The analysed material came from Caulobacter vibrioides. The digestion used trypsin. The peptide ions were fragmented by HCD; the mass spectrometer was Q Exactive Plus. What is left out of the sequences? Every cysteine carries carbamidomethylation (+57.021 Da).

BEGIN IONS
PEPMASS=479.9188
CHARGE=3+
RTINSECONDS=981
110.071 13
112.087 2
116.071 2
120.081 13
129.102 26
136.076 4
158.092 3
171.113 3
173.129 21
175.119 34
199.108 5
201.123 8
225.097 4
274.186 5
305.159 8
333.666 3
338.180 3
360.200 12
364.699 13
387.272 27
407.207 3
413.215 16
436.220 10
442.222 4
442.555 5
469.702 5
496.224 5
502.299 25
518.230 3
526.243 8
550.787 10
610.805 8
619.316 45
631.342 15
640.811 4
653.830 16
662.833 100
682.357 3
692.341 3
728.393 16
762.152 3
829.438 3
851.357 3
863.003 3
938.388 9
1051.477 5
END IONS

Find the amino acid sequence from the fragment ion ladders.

Precursor at m/z 479.9188 and 3+, hence neutral mass 1436.735 Da.

y ions: C-terminus first, starting mass water plus a proton (19.018):
y1 175.119: +156.101 = R
y2 274.186: +99.067 = V
y3 387.272: +113.086 = L/I
y4 502.299: +115.027 = D
y5 631.342: +129.043 = E
y6 728.393: +97.051 = P
y7 829.438: +101.045 = T
Gap between the last y ion and the whole peptide (MH+): 608.30 = residues left unassigned

With a proton (1.007) as the starting point, the b ladder from the N-terminus reads:
b2 201.123: +200.116 = a gap that could be L/I + S, or T + V
b3 338.180: +137.057 = H
b 1051.477: +713.297 = residues left unassigned
(MH+ - H2O) less the final b ion: 368.25 = residues left unassigned

Joining the ladders at b 338.180 and y 829.438: 271.13 = a gap that could be D + R

These singly charged ions give only part of the sequence: <gap 200.116>H<gap 271.13>TPEDLVR. Mass does not tell L from I, so L stands for either.

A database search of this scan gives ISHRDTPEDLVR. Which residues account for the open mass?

200.116 Da is IS, whose residues add up to 200.116.
271.13 Da is RD, whose residues add up to 271.128.
Total: 1436.737 Da calculated, 1436.735 Da from the precursor.

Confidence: almost certain
Interpreted peaks: [(662.833, "y11++"), (619.316, "y10++"), (175.119, "y1"), (387.272, "y3"), (502.299, "y4"), (173.129, "a2"), (728.393, "y6"), (413.215, "y10+++"), (653.830, "y11-H2O++"), (631.342, "y5"), (364.699, "y6++"), (110.071, "immonium H"), (550.787, "y9++"), (305.159, "b5++"), (201.123, "b2"), (526.243, "b9++"), (610.805, "y10-NH3++"), (274.186, "y2"), (496.224, "int SHRD"), (1051.477, "b9"), (442.555, "y11+++ isotope"), (199.108, "int TP"), (442.222, "y11+++"), (225.097, "int SH"), (829.438, "y7"), (338.180, "b3"), (692.341, "b6-H2O"), (158.092, "y1-NH3"), (171.113, "int TP-CO"), (112.087, "immonium R-NH3")]